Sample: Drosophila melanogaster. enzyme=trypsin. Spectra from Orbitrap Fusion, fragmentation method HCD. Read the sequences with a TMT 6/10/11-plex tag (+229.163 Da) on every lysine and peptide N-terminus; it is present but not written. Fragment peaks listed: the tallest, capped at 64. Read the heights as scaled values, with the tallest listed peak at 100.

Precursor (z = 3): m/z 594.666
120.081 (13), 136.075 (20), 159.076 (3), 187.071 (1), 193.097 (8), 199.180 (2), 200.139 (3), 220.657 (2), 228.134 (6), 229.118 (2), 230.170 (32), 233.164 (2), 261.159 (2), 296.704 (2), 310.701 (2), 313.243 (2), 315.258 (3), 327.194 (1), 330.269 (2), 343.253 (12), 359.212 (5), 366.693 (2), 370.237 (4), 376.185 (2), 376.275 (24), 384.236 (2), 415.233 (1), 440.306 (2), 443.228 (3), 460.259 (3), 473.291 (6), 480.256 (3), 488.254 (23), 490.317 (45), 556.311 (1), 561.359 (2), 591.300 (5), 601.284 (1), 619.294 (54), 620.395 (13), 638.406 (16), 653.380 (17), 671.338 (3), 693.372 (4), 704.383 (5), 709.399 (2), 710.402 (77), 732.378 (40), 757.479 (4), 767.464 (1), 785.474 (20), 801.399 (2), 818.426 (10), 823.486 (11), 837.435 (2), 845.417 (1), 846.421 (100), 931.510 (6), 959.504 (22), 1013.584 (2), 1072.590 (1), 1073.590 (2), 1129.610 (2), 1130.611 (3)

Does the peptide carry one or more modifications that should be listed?
No modifications to list.

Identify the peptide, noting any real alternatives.
EEMLNLLGYNK
Assignment confidence: confident

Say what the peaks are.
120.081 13 none
136.075 20 imm. Y
159.076 3 none
187.071 1 none
193.097 8 none
199.180 2 none
200.139 3 int(LN-CO)
220.657 2 none
228.134 6 int(LN)
229.118 2 none
230.170 32 intact tag
233.164 2 none
261.159 2 none
296.704 2 none
310.701 2 none
313.243 2 none
315.258 3 none
327.194 1 y3++
330.269 2 none
343.253 12 none
359.212 5 b1
366.693 2 none
370.237 4 none
376.185 2 none
376.275 24 y1
384.236 2 none
415.233 1 none
440.306 2 none
443.228 3 none
460.259 3 a2
473.291 6 y2-NH3
480.256 3 none
488.254 23 b2
490.317 45 y2
556.311 1 none
561.359 2 none
591.300 5 a3
601.284 1 b3-H2O
619.294 54 b3
620.395 13 none
638.406 16 none
653.380 17 y3
671.338 3 none
693.372 4 y4-NH3
704.383 5 a4
709.399 2 none
710.402 77 y4
732.378 40 b4
757.479 4 none
767.464 1 none
785.474 20 none
801.399 2 none
818.426 10 a5
823.486 11 y5
837.435 2 none
845.417 1 none
846.421 100 b5
931.510 6 a6
959.504 22 b6
1013.584 2 none
1072.590 1 b7
1073.590 2 b7 iso1
1129.610 2 b8
1130.611 3 b8 iso1

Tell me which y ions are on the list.
y1, y2, y3, y4 and y5.

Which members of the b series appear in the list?
b1, b2, b3, b4, b5, b6, b7 and b8.

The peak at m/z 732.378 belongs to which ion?
The annotation at m/z 732.378 is b4, which stands for the first 4 residues (EEML), charge 1+.

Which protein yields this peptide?
Protein transport protein Sec31A (Sec31, A0A0B4LEZ1), residues 462 to 472.